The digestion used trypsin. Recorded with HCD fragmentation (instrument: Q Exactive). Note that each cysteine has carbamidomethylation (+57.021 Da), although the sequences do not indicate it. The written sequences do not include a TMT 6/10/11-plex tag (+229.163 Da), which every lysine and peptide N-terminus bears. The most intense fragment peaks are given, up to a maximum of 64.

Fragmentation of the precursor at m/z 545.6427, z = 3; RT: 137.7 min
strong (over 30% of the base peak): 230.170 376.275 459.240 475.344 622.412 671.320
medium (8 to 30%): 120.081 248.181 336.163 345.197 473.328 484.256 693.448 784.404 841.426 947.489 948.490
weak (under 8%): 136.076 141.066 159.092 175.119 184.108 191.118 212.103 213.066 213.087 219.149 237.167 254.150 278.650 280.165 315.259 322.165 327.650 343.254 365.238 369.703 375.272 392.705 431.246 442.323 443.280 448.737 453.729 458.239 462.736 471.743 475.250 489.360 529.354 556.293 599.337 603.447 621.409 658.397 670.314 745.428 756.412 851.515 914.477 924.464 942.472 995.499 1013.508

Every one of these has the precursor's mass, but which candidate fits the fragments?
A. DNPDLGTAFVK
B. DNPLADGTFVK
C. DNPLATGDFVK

A, namely DNPDLGTAFVK.

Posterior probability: 99%
Fragment matches: imm F at 120.081 | internal NP-CO at 184.108 | internal NP at 212.103 | internal PD at 213.087 | cleaved tag at 230.170 | b1 at 345.197 | y1 at 376.275 | a2 at 431.246 | b2 at 459.240 | y2 at 475.344 | b3 at 556.293 | y3 at 622.412 | b4 at 671.320 | y4 at 693.448 | a5 at 756.412 | b5 at 784.404 | b6 at 841.426 | y6 at 851.515 | a7 at 914.477 | b7-H2O at 924.464 | b7 at 942.472 | b8-H2O at 995.499 | b8 at 1013.508